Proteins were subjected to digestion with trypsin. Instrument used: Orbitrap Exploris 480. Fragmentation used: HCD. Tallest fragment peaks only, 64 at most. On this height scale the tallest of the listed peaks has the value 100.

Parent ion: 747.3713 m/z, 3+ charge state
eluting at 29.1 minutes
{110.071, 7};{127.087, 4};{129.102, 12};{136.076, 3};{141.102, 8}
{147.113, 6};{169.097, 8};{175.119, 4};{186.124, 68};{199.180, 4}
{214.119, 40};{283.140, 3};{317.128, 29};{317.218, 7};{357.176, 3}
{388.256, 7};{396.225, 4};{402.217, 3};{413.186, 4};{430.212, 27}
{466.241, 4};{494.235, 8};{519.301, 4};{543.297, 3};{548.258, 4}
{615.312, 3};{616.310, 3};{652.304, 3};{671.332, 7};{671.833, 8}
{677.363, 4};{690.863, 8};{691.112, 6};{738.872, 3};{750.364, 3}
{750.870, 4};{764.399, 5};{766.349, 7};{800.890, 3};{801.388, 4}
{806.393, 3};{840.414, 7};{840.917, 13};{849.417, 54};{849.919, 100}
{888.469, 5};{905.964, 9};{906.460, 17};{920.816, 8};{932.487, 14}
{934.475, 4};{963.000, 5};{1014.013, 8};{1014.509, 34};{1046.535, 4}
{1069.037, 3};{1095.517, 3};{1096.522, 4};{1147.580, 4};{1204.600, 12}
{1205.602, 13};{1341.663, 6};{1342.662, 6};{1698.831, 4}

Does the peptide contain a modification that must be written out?
No modification to report.

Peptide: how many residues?
23 residues long.

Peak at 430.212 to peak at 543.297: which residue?
Gap 113.085: leucine or isoleucine (L/I), residue mass 113.084.

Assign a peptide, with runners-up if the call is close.
NVCLIPTSAHGTNPASSAMAGLK
Match probability: 90%

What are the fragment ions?
110.07 (imm H); 129.10 (y1-H2O); 141.10 (int PA-CO); 147.11 (y1); 169.10 (int PA); 186.12 (a2); 214.12 (b2); 283.14 (int NPA); 317.13 (b3); 317.22 (y3); 357.18 (int PTSA); 388.26 (y4); 402.22 (a4); 413.19 (b4-NH3); 430.21 (b4); 494.24 (int PTSAH); 519.30 (y5); 543.30 (b5); 671.33 (y14++); 671.83 (y14++ isotope); 677.36 (y7); 738.87 (b15++); 750.36 (y16++); 750.87 (y16++ isotope); 764.40 (y8); 800.89 (y17++); 801.39 (y17++ isotope); 840.41 (y18-H2O++); 840.92 (y18-H2O++ isotope); 849.42 (y18++); 849.92 (y18++ isotope); 905.96 (y19++); 906.46 (y19++ isotope); 932.49 (y10); 1014.01 (y21++); 1046.54 (y11); 1147.58 (y12); 1204.60 (y13); 1205.60 (y13 isotope); 1341.66 (y14); 1342.66 (y14 isotope)